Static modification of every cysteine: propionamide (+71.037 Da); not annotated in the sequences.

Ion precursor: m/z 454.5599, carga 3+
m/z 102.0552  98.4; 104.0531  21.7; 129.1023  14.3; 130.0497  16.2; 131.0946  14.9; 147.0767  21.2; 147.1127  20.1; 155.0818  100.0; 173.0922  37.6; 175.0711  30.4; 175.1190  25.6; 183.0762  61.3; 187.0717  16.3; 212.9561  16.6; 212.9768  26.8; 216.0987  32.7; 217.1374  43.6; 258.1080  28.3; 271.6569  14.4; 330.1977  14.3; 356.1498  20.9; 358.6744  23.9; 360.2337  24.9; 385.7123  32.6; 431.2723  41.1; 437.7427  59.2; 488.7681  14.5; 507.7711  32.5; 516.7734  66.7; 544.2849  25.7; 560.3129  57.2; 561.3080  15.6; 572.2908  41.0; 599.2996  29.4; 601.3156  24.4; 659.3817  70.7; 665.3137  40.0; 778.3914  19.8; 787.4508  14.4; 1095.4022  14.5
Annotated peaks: 102.0552 a1 | 173.0922 a2 | 175.1190 y1 | 183.0762 b2-H2O | 187.0717 int(EG) | 216.0987 int(SQ) | 258.1080 int(AEG) | 271.6569 y5-H2O^2+ | 330.1977 y6^2+ | 360.2337 y3 | 385.7123 y7-NH3^2+ | 431.2723 y4 | 437.7427 y8^2+ | 507.7711 y10-H2O^2+ | 516.7734 y10^2+ | 560.3129 y5 | 572.2908 y11-H2O^2+ | 659.3817 y6 | 787.4508 y7
Candidate: EAEGTSQVEAGKR, 99%
Calculated monoisotopic mass: 1360.6583 Da | Intensity explained: 58% | Neutral mass: 1360.658 Da | Stretches of unproven order: E1-E3, G4-T5, G11-K12

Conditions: The biological source of the sample is Bos taurus. Conditions of this sample: strain: German Holstein; material: kidney cortex and medulla; medium: total mixed ration, 15% crude protein. The protease used was trypsin. Source instrument: Q Exactive HF.